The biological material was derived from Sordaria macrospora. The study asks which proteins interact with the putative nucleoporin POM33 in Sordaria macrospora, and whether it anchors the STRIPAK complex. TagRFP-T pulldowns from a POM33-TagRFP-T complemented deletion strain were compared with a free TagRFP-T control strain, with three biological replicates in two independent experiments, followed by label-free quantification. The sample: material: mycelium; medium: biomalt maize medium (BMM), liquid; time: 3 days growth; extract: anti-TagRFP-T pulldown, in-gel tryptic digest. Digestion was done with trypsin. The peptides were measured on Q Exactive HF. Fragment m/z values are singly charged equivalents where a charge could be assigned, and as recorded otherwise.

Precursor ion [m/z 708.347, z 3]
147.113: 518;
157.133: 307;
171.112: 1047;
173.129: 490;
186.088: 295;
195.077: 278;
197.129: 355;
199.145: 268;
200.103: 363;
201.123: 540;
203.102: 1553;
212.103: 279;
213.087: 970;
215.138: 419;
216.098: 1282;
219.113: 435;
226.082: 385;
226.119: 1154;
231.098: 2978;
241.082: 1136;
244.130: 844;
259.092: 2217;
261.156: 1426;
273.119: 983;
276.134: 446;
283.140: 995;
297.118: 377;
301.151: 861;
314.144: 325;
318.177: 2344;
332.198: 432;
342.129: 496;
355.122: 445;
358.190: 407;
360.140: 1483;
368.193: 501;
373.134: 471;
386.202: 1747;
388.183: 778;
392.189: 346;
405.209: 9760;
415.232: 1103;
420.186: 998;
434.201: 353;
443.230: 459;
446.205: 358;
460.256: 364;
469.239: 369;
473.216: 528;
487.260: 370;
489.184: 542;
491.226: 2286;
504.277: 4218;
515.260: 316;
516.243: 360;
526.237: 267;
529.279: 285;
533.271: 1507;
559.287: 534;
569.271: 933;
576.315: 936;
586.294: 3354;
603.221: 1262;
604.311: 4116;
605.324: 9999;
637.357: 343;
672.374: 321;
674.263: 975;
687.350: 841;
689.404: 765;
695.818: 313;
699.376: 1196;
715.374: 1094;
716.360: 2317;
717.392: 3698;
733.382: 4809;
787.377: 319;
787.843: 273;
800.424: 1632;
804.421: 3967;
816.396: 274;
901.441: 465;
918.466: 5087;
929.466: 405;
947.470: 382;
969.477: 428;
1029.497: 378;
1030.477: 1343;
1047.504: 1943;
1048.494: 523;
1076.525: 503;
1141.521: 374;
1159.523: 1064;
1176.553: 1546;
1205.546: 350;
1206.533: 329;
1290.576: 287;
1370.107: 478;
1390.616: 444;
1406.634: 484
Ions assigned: 605.324 -> y(6), 405.209 -> y(4), 918.466 -> y(9), 733.382 -> y(7), 504.277 -> y(5), 604.311 -> b(6), 804.421 -> y(8), 717.392 -> b(7), 586.294 -> b(6)-H2O, 231.098 -> internal TE, 318.177 -> y(3), 716.360 -> y(7)-NH3, 259.092 -> internal EE, 1047.504 -> y(10), 386.202 -> b(4), 800.424 -> b(8)-H2O, 203.102 -> internal TE-CO, 1176.553 -> y(11), 533.271 -> b(5), 360.140 -> internal TEE, 261.156 -> y(2), 1030.477 -> y(10)-NH3, 216.098 -> internal SQ, 699.376 -> b(7)-H2O, 241.082 -> internal EE-H2O, 715.374 -> y(7)-H2O, 1159.523 -> y(11)-NH3, 171.112 -> b(2), 420.186 -> internal GSQF, 273.119 -> internal GSQ, 213.087 -> internal TE-H2O, 576.315 -> a(6), 301.151 -> y(3)-NH3, 244.130 -> y(2)-NH3, 388.183 -> y(4)-NH3, 489.184 -> internal TEEE, 201.123 -> internal TV, 147.113 -> y(1), 1076.525 -> b(10), 368.193 -> b(4)-H2O, 342.129 -> internal TEE-H2O, 173.129 -> internal TV-CO, 1406.634 -> y(13), 373.134 -> internal EEN, 901.441 -> y(9)-NH3, 276.134 -> internal QF, 355.122 -> internal EEN-H2O, 219.113 -> internal FA, 332.198 -> internal FAI, 215.138 -> internal IT, 358.190 -> y(7)-H2O(2+), 929.466 -> b(9)-H2O, 947.470 -> b(9), 1029.497 -> y(10)-H2O, 460.256 -> internal QFAI, 200.103 -> internal AQ, 516.243 -> b(5)-NH3, 197.129 -> internal IT-H2O, 434.201 -> internal SQFA, 314.144 -> internal NAQ, 787.377 -> y(15)-NH3(2+), 515.260 -> b(5)-H2O, 186.088 -> internal NA
Leading candidate: IGSQFAITEEENAQTVSGNK
Conf.: confident, 99%
Close rivals: none
PTMs: none; Formula: C89H143N25O35; Cleavages seen: 16 of 19; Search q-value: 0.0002; From protein: Pyrroloquinoline quinone-dependent pyranose dehydrogenase beta-propeller domain-containing protein (SMACR_09305, A0A8S8ZWW0); Observed mass: 2122.019 Da; Order not fixed by the main ion series: I1-G2, S3-Q4, T8-E9